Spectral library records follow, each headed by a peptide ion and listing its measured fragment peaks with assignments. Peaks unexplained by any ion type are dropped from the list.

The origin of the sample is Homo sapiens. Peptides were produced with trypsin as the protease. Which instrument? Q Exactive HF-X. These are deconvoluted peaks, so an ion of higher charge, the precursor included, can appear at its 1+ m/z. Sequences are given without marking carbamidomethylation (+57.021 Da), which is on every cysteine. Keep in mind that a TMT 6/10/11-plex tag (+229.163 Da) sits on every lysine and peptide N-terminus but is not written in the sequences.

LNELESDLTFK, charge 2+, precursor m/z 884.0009
102.05 4 immonium E
120.08 14 immonium F
230.17 100 tag ion
315.26 12 a1
343.25 14 b1
376.28 37 y1
457.30 10 b2
523.34 12 y2
558.35 6 a3
586.34 21 b3
624.39 12 y3
699.42 10 b4
737.48 17 y4
828.47 13 b5
939.54 8 y6
1030.53 21 b7
1068.58 5 y7
1143.61 4 b8
1181.66 6 y8
1424.75 7 y10
1767.00 96 parent
Confidence: 99%

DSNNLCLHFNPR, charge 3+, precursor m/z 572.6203
110.07 47 immonium H
112.09 3 immonium R-NH3
133.04 28 immonium C(cam)
175.12 14 y1
223.16 3 int(LH-CO)
230.17 16 tag ion
251.15 7 int(LH)
255.14 23 y2-NH3
257.14 5 int(HF-CO)
272.17 24 y2
285.13 7 int(HF)
345.20 13 b1
369.19 11 y3-NH3
386.21 15 y3
387.20 3 int(LCL)
398.22 3 int(LHF)
399.18 6 int(HFN)
411.18 7 int(CLH)
432.23 14 b2
512.26 3 int(LHFN)
518.28 5 a3
533.28 56 y4
546.27 53 b3
592.29 3 b8^2
632.32 16 a4
643.29 9 b4-NH3
653.31 4 y5-NH3
660.31 100 b4
670.34 91 y5
745.40 12 a5
773.40 27 b5
783.43 31 y6
905.43 10 a6
916.40 3 b6-NH3
933.43 22 b6
943.46 34 y7
1046.51 7 b7
Confidence: 99%

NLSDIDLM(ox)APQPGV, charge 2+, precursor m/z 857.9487
101.07 8 immonium Q
155.08 28 int(PG)
169.10 4 int(AP)
175.11 8 y2
191.08 3 int(M(ox)A-CO)
198.12 7 int(PQ-CO)
201.12 2 int(LS)
219.08 2 int(M(ox)A)
226.12 34 int(PQ)
229.12 3 int(DI)
230.17 30 tag ion
254.15 3 y3-H2O
272.16 100 y3
297.16 5 int(APQ)
344.21 11 b1
382.21 3 y4-H2O
429.30 4 a2
457.30 10 b2
480.25 3 y5-NH3
497.27 3 y5
544.33 7 b3
659.36 42 b4
744.44 3 a5
772.44 15 b5
869.45 3 b6-H2O
887.47 73 b6
972.56 3 a7
1000.55 33 b7
1083.59 20 b8-CH4SO
1147.59 16 b8
1154.63 9 b9-CH4SO
1218.62 8 b9
Confidence: 99%